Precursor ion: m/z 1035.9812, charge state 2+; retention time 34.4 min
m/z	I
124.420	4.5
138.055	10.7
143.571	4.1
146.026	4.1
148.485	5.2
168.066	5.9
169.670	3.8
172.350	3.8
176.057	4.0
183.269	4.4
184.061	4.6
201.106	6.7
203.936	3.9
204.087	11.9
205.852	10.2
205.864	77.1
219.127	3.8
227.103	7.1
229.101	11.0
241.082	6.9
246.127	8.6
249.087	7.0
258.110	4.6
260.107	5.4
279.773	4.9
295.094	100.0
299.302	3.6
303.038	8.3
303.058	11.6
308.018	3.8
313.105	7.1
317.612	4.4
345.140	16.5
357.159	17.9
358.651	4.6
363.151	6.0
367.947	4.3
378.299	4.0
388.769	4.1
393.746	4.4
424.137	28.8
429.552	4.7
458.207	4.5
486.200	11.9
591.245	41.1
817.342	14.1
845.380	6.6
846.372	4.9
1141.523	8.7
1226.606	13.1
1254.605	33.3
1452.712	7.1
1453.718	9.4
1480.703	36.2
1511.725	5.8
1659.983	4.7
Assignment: SGEATDGARPQALPEPMQES [fairly high, 90%]
Mods: none
Molecular formula: C84H135N25O34S
Precursor error: +7.5 ppm
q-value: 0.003
From protein: Chromogranin-A (CHGA, P10645)
Position in protein: 142-161
Peptide ends: one end was not made by the enzyme
Fragment ions: 591.25 is y5+, 1480.70 is b15+, 1254.61 is b13+, 357.16 is PMQ internal, 345.14 is b4+, 817.34 is y7+, 1226.61 is a13+, 486.20 is EPMQ internal, 1453.72 is y13+, 1141.52 is b12+, 1452.71 is a15+, 845.38 is b9+, 363.15 is y3+, 258.11 is GEA internal

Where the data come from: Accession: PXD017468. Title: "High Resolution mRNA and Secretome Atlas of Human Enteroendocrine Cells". The sample was taken from Homo sapiens. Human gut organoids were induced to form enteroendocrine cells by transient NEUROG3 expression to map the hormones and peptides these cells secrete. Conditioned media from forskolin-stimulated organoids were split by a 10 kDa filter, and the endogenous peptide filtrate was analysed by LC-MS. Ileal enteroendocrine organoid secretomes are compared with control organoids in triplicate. Sample conditions: material: organoid conditioned medium; treatment: forskolin; dose: 10 µM; time: 24 h secretion after 5 days differentiation; extract: 10 kDa filtrate, endogenous peptides. The digesting enzyme was trypsin. The measurements used Q Exactive HF as the mass spectrometer and HCD for fragmentation.